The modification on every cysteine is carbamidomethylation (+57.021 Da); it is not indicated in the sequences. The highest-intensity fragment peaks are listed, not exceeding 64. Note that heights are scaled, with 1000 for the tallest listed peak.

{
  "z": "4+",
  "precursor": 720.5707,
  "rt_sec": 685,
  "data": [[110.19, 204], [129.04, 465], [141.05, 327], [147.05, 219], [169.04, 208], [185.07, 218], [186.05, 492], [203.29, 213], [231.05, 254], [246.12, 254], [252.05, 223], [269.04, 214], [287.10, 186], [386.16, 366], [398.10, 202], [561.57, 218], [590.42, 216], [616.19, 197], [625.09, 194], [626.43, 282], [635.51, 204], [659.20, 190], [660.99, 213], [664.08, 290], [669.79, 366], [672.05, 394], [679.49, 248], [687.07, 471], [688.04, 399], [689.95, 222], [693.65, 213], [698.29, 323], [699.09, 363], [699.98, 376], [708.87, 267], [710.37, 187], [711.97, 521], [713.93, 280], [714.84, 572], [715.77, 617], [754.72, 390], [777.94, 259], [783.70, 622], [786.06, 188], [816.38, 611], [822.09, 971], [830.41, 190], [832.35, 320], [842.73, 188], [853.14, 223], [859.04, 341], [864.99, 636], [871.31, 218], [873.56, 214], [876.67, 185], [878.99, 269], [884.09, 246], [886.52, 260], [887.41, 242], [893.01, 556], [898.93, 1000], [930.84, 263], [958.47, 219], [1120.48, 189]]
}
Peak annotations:
y1 +K	147.05
y5	672.05
y11 2+	635.51
y12 2+ +E	699.98
y15 2+ +RSD	878.99
y19 3+	754.72
y20 3+ +S	783.70
y21 3+ +D	822.09
y23 3+ +TE	898.93
b2 +AN	186.05
b3 +T	287.10
y1-H2O	129.04
b2-NH3	169.04
b3-H2O	269.04
y3 or b4-H2O	398.10
imm H	110.19
Assignment: ANTEDSFNEDRSDEPTALTNHHHNK, firm, 99%
Elemental formula: C117H175N39O47
Mass error: +1.2 ppm
Matched intensity: 31%
Cleavages seen: 10 of 24
Precursor neutral mass: 2878.254 Da
Order taken from the database: A1-N2, F7-D10, R11-D13, P15-N20, H21-N24

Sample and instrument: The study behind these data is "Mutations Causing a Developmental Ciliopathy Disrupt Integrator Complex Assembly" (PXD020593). The study's record names Drosophila melanogaster and Homo sapiens. Recorded for this sample: strain: S2. Protein cleavage by trypsin. What were the spectra measured on? Orbitrap Fusion. Fragment m/z values are accurate only to about 0.5.